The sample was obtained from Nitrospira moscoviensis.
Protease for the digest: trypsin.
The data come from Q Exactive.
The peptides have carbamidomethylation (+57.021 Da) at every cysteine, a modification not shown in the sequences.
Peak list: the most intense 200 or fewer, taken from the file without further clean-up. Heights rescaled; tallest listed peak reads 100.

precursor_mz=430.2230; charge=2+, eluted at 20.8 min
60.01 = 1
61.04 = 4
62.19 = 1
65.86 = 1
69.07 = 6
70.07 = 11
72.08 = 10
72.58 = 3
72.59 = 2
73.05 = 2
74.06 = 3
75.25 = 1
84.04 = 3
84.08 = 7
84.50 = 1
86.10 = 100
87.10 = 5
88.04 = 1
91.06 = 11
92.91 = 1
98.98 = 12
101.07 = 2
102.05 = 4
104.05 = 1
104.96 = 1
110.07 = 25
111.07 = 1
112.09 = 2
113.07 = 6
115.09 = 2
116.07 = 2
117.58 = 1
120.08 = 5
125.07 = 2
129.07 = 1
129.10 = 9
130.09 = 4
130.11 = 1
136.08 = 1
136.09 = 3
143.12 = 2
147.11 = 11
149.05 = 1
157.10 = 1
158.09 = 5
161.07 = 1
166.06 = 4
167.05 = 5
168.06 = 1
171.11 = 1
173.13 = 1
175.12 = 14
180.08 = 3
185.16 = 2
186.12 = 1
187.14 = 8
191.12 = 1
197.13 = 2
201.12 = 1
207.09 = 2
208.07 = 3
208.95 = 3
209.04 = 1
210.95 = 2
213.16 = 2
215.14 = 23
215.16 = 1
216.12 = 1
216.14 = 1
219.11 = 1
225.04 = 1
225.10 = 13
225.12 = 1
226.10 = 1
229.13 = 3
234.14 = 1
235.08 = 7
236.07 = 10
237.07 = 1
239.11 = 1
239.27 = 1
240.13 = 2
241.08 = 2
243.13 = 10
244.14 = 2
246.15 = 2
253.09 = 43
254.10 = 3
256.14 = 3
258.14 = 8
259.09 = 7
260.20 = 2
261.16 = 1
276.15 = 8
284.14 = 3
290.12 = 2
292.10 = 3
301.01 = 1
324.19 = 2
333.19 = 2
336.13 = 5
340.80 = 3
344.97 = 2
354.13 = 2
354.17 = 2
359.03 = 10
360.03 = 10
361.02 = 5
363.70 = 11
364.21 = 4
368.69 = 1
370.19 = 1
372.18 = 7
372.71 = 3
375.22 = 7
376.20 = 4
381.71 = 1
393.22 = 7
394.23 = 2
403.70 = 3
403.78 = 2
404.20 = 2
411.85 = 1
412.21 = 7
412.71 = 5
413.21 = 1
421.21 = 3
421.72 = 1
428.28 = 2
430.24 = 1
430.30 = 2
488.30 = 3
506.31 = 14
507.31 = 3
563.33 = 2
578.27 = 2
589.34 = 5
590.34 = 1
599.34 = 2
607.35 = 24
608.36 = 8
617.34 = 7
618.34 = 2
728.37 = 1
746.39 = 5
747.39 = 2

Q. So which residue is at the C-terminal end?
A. Arginine, R.

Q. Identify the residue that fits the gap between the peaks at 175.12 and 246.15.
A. For a gap of 71.03, the match is alanine (A), with residue mass 71.04.

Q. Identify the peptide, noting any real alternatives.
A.
1. DHTLFAR (99%)

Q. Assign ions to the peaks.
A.
74.06  immonium T
86.10  immonium L/I
87.10  immonium L/I isotope
88.04  a1
110.07  immonium H
111.07  immonium H isotope
112.09  immonium R-NH3
120.08  immonium F
158.09  y1-NH3
175.12  y1
187.14  internal-TL-CO
191.12  internal-FA-CO
197.13  internal-TL-H2O
215.14  internal-TL
216.14  internal-TL isotope
219.11  internal-FA
225.10  a2
226.10  a2 isotope
229.13  y2-NH3
235.08  b2-H2O
239.11  internal-HT
246.15  y2
253.09  b2
254.10  b2 isotope
261.16  internal-LF
336.13  b3-H2O
363.70  y6-H2O++
364.21  y6-H2O++ isotope
372.71  y6++
376.20  y3-NH3
393.22  y3
394.23  y3 isotope
421.21  precursor-H2O++
421.72  precursor-H2O++ isotope
506.31  y4
507.31  y4 isotope
589.34  y5-H2O
607.35  y5
608.36  y5 isotope

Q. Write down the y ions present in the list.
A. y1, y2, y3, y4, y5 and y6.

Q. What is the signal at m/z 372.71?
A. The peak at m/z 372.71 is assigned to y6++, which represents the last 6 residues (HTLFAR), charge 2+.

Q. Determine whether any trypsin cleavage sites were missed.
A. None.

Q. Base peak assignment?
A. m/z 86.10 is labelled immonium L/I, which refers to the immonium ion of leucine or isoleucine.